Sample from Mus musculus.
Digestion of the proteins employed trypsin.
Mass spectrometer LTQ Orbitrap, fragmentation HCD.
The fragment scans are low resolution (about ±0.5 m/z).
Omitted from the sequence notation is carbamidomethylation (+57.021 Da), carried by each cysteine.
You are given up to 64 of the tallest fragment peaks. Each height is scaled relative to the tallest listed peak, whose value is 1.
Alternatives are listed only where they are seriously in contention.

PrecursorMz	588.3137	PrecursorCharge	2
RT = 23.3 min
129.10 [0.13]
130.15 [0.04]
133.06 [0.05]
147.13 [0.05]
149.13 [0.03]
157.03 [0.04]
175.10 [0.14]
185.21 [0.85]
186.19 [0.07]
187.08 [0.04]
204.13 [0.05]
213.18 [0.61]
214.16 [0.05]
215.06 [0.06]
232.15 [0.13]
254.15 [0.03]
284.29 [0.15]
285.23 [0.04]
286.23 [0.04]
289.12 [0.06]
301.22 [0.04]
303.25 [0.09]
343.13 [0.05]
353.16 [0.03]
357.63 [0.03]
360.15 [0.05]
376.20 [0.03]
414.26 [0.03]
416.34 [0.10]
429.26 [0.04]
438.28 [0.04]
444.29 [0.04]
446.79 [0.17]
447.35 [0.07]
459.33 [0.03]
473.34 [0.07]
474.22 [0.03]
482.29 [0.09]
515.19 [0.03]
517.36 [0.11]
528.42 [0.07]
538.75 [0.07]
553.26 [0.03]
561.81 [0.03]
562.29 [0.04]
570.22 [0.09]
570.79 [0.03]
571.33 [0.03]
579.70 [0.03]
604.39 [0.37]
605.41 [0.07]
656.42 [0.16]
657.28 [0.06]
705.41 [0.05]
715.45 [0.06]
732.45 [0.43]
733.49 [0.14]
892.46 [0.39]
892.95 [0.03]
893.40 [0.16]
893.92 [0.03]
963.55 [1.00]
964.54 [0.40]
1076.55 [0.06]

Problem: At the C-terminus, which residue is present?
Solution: R = arginine.

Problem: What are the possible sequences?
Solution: VLACQSTLQR
Estimated probability: 99%

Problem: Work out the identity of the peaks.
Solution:
* 175.10 = y1
* 185.21 = a2
* 213.18 = b2
* 284.29 = b3
* 286.23 = y2-NH3
* 303.25 = y2
* 416.34 = y3
* 444.29 = b4
* 446.79 = y7^2
* 482.29 = y8^2
* 517.36 = y4
* 604.39 = y5
* 605.41 = y5 iso1
* 715.45 = y6-NH3
* 732.45 = y6
* 733.49 = y6 iso1
* 892.46 = y7
* 963.55 = y8
* 964.54 = y8 iso1
* 1076.55 = y9

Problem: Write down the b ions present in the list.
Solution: b2, b3 and b4.

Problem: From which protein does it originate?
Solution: Zinc finger protein 936 (Zfp936, Q3ULA8), residues 111 to 120.

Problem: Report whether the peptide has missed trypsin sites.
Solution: Zero.

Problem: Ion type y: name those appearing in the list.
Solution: y1, y2, y3, y4, y5, y6, y7, y8 and y9.